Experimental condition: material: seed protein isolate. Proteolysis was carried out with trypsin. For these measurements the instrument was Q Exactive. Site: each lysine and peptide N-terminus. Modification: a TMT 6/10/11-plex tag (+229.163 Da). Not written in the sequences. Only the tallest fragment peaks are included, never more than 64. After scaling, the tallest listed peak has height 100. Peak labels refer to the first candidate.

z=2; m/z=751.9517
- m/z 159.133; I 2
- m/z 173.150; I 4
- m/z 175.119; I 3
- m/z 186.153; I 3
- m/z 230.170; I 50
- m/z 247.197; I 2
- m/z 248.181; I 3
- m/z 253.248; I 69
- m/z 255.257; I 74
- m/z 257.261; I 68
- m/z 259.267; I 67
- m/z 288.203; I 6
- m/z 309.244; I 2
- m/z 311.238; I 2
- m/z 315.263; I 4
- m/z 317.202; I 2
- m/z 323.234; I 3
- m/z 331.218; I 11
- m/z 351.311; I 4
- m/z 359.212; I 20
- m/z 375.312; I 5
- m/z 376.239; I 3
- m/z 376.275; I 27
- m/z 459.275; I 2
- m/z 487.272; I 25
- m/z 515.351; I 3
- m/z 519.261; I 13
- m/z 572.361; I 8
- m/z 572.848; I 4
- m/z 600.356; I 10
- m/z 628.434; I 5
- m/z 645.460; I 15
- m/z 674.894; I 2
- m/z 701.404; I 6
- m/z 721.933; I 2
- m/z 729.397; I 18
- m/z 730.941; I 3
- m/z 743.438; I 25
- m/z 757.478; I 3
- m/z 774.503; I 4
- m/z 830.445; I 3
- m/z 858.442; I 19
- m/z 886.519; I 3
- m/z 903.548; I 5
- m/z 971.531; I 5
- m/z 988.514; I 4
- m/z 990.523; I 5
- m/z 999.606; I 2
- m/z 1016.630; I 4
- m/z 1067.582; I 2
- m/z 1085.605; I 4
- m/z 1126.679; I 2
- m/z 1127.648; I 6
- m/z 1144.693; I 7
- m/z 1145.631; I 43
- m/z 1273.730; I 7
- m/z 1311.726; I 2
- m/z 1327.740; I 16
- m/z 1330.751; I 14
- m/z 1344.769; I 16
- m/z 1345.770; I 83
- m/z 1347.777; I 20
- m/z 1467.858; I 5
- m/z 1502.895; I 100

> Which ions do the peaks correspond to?
y(1) 376.275
y(3) 645.460
y(4) 774.503
y(5) 903.548
y(6) 1016.630
y(7) 1144.693
y(7)²⁺ 572.848
b(1) 359.212
b(2) 487.272
b(3) 600.356
b(4) 729.397
b(5) 858.442
b(6) 971.531
y(2)-NH3 515.351
y(3)-NH3 628.434
y(4)-NH3 757.478
y(5)-NH3 886.519
y(6)-NH3 999.606
y(7)-H2O 1126.679
a(1) 331.218
a(2) 459.275
a(3) 572.361
a(4) 701.404
a(5) 830.445
p-NH3²⁺ 743.438
p 1502.895
intact tag 230.170

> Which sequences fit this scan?
EQIEELRK
Reliability: 0.99

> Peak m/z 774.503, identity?
At m/z 774.503: y(4), corresponding to the last 4 residues (ELRK), charge 1+.

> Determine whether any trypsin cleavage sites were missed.
1 in total, after R7.

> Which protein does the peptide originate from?
Convicilin (CVCA, P13915, Pisum sativum), residues 346 to 353 (not unique: other genes encoding it, 2).